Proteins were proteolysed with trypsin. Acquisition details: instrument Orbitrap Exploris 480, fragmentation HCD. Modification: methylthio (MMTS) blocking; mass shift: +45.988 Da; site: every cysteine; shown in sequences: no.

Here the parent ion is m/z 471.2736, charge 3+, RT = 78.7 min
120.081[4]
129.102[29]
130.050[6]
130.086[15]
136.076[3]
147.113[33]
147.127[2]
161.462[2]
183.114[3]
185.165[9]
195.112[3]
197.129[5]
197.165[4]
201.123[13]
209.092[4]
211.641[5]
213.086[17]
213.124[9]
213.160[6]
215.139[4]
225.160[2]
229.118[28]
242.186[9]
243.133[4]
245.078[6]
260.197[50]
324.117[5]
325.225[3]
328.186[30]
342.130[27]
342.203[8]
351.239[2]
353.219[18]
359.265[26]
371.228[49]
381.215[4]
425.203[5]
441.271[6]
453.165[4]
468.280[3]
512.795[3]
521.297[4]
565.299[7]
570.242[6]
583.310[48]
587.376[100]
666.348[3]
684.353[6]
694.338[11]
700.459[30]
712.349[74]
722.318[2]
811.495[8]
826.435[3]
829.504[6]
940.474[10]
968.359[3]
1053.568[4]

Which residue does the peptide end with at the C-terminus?
Lysine, written K.

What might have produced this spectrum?
1. KLEPDELDLVLK: 0.99

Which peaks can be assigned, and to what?
y1-H2O (129.102), y1-NH3 (130.086), y1 (147.113), int(LV-CO) (185.165), int(LD-CO) (201.123), int(PD) (213.086), int(LV) (213.160), int(LE-CO) (215.139), b2-NH3 (225.160), int(LD) (229.118), b2 (242.186), int(LE) (243.133), int(DE) (245.078), y2 (260.197), int(EPD-H2O) (324.117), int(DLV) (328.186), int(EPD) (342.130), int(LDL) (342.203), b3-H2O (353.219), y3 (359.265), b3 (371.228), int(LDLV) (441.271), b4 (468.280), y9²⁺ (521.297), b5-H2O (565.299), int(PDELD) (570.242), b5 (583.310), y5 (587.376), a6 (684.353), b6-H2O (694.338), y6 (700.459), b6 (712.349), y7-H2O (811.495), y7 (829.504)